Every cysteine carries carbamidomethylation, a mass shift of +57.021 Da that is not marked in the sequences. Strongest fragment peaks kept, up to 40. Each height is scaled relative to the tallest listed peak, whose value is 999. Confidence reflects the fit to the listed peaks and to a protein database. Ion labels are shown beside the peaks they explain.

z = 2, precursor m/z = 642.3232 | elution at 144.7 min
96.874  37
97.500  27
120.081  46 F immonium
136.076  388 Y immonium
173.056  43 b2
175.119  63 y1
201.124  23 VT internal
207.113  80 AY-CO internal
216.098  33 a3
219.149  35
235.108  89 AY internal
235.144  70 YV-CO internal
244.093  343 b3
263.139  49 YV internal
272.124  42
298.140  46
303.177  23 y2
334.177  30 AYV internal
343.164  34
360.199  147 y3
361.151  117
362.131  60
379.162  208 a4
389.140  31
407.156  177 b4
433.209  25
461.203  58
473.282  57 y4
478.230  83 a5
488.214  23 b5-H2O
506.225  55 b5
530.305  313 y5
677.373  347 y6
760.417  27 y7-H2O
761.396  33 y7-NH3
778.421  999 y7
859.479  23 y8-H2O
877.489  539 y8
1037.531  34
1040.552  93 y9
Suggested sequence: GDAYVTFGLGQR
Reliability: 99%
Monoisotopic mass: 1282.6306 Da
Mass error: +1.0 ppm
Explained intensity: 89%
Backbone bonds with an ion: 10 of 11
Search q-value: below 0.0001
Observed mass: 1282.632 Da
Order taken from the database: G1-D2

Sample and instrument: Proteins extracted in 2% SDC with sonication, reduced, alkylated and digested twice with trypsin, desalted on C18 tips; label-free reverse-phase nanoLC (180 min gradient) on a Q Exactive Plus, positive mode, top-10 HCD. The peptides come from proteins digested with trypsin. Ions fragmented via HCD.